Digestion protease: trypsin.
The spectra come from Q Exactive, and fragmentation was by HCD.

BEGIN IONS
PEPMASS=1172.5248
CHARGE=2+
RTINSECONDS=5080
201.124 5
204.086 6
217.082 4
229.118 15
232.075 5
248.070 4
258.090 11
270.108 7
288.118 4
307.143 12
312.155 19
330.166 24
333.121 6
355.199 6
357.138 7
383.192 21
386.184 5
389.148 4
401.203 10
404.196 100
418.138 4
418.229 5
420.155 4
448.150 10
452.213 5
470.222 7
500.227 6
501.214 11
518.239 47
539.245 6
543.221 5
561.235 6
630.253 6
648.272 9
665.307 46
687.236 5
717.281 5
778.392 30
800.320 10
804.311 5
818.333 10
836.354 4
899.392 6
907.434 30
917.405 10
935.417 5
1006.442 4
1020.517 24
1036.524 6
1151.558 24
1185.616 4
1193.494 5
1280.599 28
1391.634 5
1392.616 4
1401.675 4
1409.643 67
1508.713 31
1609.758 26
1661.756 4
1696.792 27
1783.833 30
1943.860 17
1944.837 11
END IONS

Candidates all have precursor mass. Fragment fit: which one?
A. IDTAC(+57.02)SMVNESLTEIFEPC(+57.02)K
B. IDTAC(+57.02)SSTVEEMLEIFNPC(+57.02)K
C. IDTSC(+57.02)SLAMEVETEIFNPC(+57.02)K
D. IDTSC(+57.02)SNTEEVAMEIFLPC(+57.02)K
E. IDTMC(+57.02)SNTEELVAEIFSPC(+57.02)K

B, peptide IDTAC(+57.02)SSTVEEMLEIFNPC(+57.02)K.

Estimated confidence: very high
Labelled peaks: 201.124 -> a2 | 217.082 -> int(DT) | 229.118 -> b2 | 232.075 -> int(AC(+57.02)) | 248.070 -> int(C(+57.02)S) | 258.090 -> int(PC(+57.02)) | 270.108 -> int(DTA-18) | 288.118 -> int(DTA) | 307.143 -> y2 | 312.155 -> b3-18 | 330.166 -> b3 | 333.121 -> int(TAC(+57.02)) | 383.192 -> b4-18 | 386.184 -> y3-18 | 401.203 -> b4 | 404.196 -> y3 | 420.155 -> int(TAC(+57.02)S) | 448.150 -> int(DTAC(+57.02)) | 500.227 -> y4-18 | 501.214 -> y4-17 | 518.239 -> y4 | 543.221 -> b5-18 | 561.235 -> b5 | 630.253 -> b6-18 | 648.272 -> b6 | 665.307 -> y5 | 717.281 -> b7-18 | 778.392 -> y6 | 818.333 -> b8-18 | 907.434 -> y7 | 917.405 -> b9-18 | 935.417 -> b9 | 1020.517 -> y8 | 1151.558 -> y9 | 1193.494 -> b11 | 1280.599 -> y10 | 1391.634 -> y11-18 | 1392.616 -> y11-17 | 1409.643 -> y11 | 1508.713 -> y12 | 1609.758 -> y13 | 1696.792 -> y14 | 1783.833 -> y15 | 1943.860 -> y16